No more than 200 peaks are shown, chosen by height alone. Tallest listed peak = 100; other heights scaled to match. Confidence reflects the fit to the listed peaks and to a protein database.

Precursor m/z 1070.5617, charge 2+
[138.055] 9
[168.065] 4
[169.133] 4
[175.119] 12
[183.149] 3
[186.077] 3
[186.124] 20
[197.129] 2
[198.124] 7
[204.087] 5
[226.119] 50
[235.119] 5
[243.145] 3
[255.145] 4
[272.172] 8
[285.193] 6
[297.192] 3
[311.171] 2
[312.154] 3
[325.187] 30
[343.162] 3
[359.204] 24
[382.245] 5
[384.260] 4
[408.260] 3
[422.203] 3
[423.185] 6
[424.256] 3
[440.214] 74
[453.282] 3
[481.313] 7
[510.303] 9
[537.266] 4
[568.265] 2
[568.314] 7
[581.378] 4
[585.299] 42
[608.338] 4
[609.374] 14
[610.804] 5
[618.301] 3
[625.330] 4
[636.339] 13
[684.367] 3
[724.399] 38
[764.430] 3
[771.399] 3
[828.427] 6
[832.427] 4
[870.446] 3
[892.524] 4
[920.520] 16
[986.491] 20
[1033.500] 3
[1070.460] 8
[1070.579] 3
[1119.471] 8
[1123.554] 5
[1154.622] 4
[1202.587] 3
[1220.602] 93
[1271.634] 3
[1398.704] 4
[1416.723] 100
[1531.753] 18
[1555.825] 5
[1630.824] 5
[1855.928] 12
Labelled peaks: 169.133 PV-CO internal, 175.119 y1, 186.124 GK internal, 197.129 PV internal, 198.124 PQ-CO internal, 226.119 PQ internal, 235.119 PH internal, 255.145 y2-NH3, 272.172 y2, 285.193 b3, 312.154 VDP internal, 325.187 PQV internal, 343.162 QVD internal, 359.204 y3, 382.245 b4, 440.214 PQVD internal, 453.282 KPQV internal, 510.303 b5, 537.266 PQVDP internal, 581.378 a6, 585.299 y5, 609.374 b6, 610.804 y12++, 636.339 PQVDPV internal, 684.367 y6, 724.399 b7, 771.399 y7, 828.427 y8, 892.524 a9, 920.520 b9, 986.491 y10, 1123.554 y11, 1154.622 b11, 1202.587 y12-H2O, 1220.602 y12, 1398.704 y14-H2O, 1416.723 y14, 1531.753 y15, 1555.825 b16, 1630.824 y16, 1855.928 y18
What it could be:
- VGKPQVDPVPHGTGSVPESPR (very strong, 99%)
Molecular formula: C93H150N28O30
Theoretical neutral mass: 2139.1073 Da
Mass error: +0.7 ppm
Intensity explained: 86%
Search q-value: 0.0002

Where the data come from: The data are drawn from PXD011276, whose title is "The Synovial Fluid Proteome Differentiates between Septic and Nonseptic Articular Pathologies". This sample is of Equus caballus origin. Sample conditions: material: synovial fluid; health: osteochondrosis; extract: ProteoMiner low-abundance protein enrichment, on-bead tryptic digest. Proteolysis: trypsin. Analysis was carried out on Q Exactive.